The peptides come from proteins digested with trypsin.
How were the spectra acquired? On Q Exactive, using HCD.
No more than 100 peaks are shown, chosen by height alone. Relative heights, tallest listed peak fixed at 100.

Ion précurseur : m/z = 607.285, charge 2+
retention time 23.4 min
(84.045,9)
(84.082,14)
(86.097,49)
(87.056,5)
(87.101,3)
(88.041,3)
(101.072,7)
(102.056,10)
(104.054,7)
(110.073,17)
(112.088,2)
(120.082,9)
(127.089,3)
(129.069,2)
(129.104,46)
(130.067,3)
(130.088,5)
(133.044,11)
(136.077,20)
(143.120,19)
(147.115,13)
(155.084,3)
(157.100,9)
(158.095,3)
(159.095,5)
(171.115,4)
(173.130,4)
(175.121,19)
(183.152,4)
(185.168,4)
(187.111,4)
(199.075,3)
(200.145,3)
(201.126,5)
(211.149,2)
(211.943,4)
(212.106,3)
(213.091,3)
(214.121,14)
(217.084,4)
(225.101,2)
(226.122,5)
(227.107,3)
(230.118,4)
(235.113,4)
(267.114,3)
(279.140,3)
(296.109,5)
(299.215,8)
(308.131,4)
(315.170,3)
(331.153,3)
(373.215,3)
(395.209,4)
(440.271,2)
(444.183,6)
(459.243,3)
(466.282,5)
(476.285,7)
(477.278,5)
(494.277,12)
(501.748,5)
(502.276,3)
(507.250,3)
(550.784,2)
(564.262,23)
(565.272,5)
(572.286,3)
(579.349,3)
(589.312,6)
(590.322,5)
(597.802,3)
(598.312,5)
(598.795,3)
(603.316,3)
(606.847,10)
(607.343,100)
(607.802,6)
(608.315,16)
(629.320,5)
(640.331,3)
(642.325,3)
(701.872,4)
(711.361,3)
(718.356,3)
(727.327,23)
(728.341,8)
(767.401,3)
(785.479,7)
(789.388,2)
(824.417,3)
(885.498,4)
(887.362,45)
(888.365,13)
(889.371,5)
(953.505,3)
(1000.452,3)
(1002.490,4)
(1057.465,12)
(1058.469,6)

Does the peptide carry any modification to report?
Affirmative: carbamidomethylation on C5.

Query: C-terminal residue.
That is arginine (R).

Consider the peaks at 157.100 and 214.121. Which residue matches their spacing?
Gap: 57.021 | Match: glycine (G) | Residue mass: 57.021

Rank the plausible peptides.
#1 GVGIC(+57.02)YGSMNR [0.99]

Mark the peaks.
86.097 L/I immonium, 129.104 a2, 887.362 y7, 564.262 y5, 727.327 y6, 136.077 Y immonium, 175.121 y1, 143.120 int GI-CO, 214.121 b3, 888.365 y7 M+1, 1057.465 y9, 133.044 C(cam) immonium, 157.100 b2, 104.054 M immonium, 1058.469 y9 M+1, 444.183 y7^2+, 87.056 N immonium, 889.371 y7 M+2, 171.115 int GI, 158.095 y1-NH3, 1000.452 y8, 87.101 L/I immonium M+1, 112.088 R-NH3 immonium